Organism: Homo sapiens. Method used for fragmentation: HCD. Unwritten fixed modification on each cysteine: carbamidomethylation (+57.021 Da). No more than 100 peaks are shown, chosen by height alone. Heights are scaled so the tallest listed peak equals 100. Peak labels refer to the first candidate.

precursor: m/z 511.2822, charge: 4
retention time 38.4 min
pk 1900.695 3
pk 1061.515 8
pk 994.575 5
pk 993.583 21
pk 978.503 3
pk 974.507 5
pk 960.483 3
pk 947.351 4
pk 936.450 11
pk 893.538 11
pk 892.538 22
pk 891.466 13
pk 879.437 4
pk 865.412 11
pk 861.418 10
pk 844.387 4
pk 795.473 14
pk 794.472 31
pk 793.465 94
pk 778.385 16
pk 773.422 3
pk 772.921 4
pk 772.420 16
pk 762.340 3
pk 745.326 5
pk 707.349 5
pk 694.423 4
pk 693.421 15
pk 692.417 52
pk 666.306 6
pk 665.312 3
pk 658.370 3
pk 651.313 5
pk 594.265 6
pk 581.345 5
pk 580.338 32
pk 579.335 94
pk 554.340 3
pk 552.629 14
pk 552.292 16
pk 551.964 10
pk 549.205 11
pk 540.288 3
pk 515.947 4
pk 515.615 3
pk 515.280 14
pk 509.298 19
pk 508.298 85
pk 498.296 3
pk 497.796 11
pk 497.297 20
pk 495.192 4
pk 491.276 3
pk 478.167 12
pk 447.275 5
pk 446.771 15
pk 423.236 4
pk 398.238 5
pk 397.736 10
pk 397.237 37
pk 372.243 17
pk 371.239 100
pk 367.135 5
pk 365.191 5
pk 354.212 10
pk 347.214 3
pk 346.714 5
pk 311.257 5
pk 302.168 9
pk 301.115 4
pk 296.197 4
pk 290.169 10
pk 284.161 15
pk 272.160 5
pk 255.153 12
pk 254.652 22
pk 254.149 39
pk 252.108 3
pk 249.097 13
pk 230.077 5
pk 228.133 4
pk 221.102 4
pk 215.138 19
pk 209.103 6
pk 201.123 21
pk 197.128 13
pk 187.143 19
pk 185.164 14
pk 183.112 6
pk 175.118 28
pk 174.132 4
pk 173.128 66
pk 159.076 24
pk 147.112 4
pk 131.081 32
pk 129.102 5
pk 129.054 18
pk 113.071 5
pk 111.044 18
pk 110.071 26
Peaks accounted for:
y(1)+	175.118
y(3)+	371.239
y(4)+	508.298
y(5)+	579.335
y(5)++	290.169
y(6)+	692.417
y(6)++	346.714
y(7)+	793.465
y(7)++	397.237
y(8)+	892.538
y(8)++	446.771
y(9)+	993.583
y(9)++	497.297
y(14)++	772.420
y(14)+++	515.280
b(2)+	159.076
b(3)+	272.160
b(8)+	865.412
b(9)+	936.450
y(3)-NH3+	354.212
y(4)-NH3+	491.276
b(3)-H2O+	254.149
a(2)+	131.081
internal-SL-CO	173.128
internal-SL-H2O	183.112
internal-LT-CO	187.143
internal-PV	197.128
internal-SL	201.123
internal-AH	209.103
internal-LT	215.138
internal-VQ	228.133
internal-ND	230.077
internal-HN	252.108
internal-TVT-H2O	284.161
internal-NDA	301.115
internal-TVT	302.168
internal-VQH	365.191
internal-HND	367.135
internal-TLAH	423.236
internal-QHND	495.192
imm. H	110.071
internal-SL-CO 13C	174.132
b(3)-H2O+ 13C	255.153
y(6)++ 13C	347.214
y(3)+ 13C	372.243
y(7)++ 13C	397.736
y(7)++ 13C2	398.238
y(8)++ 13C	447.275
y(9)++ 13C	497.796
y(9)++ 13C2	498.296
y(4)+ 13C	509.298
y(14)+++ 13C	515.615
y(14)+++ 13C2	515.947
y(5)+ 13C	580.338
y(5)+ 13C2	581.345
y(6)+ 13C	693.421
y(6)+ 13C2	694.423
y(14)++ 13C	772.921
y(14)++ 13C2	773.422
y(7)+ 13C	794.472
y(7)+ 13C2	795.473
y(8)+ 13C	893.538
Sequence: ASLVQHNDALTVTLAHPVR
Assignment confidence: 0.99
PTMs: none; Precursor error: -3.5 ppm; Source protein: Phosphatidylinositol 3-kinase regulatory subunit beta (PIK3R2, O00459); Location: 699-717; Species: Homo sapiens; Neutral mass: 2041.100 Da